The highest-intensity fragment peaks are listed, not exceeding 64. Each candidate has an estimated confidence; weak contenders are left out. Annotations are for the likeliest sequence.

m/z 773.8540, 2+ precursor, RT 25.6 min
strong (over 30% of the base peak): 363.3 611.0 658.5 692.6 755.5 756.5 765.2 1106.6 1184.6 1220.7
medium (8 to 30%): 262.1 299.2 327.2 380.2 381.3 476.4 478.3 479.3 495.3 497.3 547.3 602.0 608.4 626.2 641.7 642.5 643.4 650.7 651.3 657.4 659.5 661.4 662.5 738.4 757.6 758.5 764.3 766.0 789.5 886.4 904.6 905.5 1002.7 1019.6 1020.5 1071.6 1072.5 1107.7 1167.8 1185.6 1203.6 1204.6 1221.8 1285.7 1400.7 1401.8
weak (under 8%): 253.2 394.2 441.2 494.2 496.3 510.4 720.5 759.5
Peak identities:
* 262.1 = y2
* 299.2 = a2
* 327.2 = b2
* 363.3 = y3
* 441.2 = b3
* 476.4 = y4
* 547.3 = y5
* 611.0 = y11(2+)
* 626.2 = b5-NH3
* 643.4 = b5 or y6-H2O
* 661.4 = y6
* 662.5 = y6 M+1
* 692.6 = y12(2+)
* 765.2 = precursor-H2O(2+)
* 789.5 = y7
* 886.4 = b7
* 904.6 = y8
* 905.5 = y8 M+1
* 1019.6 = y9
* 1020.5 = y9 M+1
* 1071.6 = b9
* 1106.6 = y10
* 1107.7 = y10 M+1
* 1184.6 = b10
* 1185.6 = b10 M+1
* 1203.6 = y11-NH3
* 1204.6 = y11-NH3 M+1
* 1220.7 = y11
* 1221.8 = y11 M+1
* 1285.7 = b11
* 1400.7 = b12
* 1401.8 = b12 M+1
Peptide call: YYNSDDKNAITDK
Probability: 99%
Modifications: none
Elemental formula: C66H99N17O26
Theoretical neutral mass: 1545.6947 Da
Error: -0.8 ppm
Explained intensity: 61%
Bonds covered: 12 of 12
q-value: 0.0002
Protein match: Precursor of the S-layer proteins (slpA, Q183M8)
Residues: 405-417
Taxon: Clostridioides difficile
Precursor neutral mass: 1545.693 Da
Order not fixed by the main ion series: none

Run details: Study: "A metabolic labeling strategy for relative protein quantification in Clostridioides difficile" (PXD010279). The sample was taken from Clostridioides difficile 630. Recorded for this sample: strain: 630Δerm; material: cells; extract: cytosolic protein fraction; medium: brain heart infusion (BHI) complex medium; time: late exponential phase; internal standard: 15N-labelled cells grown on 15N-CDCM. The proteins had been digested by trypsin. Data were collected with CID fragmentation on LTQ Orbitrap Velos. Expect fragment mass errors of up to 0.5 m/z.